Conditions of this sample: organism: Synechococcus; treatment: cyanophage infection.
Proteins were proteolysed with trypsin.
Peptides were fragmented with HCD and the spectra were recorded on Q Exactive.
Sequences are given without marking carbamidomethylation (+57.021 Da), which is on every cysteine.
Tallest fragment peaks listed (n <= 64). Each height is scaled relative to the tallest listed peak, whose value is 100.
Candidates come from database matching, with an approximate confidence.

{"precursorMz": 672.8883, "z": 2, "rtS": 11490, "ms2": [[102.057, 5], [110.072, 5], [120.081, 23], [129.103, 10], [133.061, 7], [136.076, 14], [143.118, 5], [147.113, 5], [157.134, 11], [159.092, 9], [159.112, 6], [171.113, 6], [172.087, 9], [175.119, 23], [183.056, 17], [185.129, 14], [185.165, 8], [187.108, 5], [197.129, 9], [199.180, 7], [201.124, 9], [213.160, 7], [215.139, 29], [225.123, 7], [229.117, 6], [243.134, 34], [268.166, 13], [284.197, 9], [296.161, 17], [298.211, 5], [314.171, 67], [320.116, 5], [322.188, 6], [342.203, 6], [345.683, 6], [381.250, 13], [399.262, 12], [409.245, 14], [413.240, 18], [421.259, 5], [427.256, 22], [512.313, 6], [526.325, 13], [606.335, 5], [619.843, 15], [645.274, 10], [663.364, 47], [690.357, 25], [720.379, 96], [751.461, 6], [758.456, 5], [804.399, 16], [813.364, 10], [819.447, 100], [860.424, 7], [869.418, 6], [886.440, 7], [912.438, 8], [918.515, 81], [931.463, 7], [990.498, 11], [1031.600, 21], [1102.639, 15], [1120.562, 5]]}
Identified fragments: 819.447 y8; 720.379 y7; 918.515 y9; 314.171 b3; 663.364 y6; 243.134 b2; 215.139 a2; 120.081 immonium F; 175.119 y1; 427.256 b4; 1031.600 y10; 296.161 b3-H2O; 1102.639 y11; 185.129 int. LA; 409.245 b4-H2O; 526.325 b5; 399.262 a4; 157.134 int. LA-CO; 284.197 int. AIV; 185.165 int. IV-CO; 225.123 b2-H2O; 213.160 int. IV; 322.188 y2; 102.057 a1; 606.335 y5; 298.211 int. LAI
Rank 1: ELAIVVGGGNIFR
P(correct): 99%
Close rivals: nothing close
Molecular formula: C61H101N17O17; Precursor mass error: +4.4 ppm; Measured neutral mass: 1343.762 Da; Termini: one end was not made by the enzyme; Residues the ladder does not order: E1-L2, G9-I11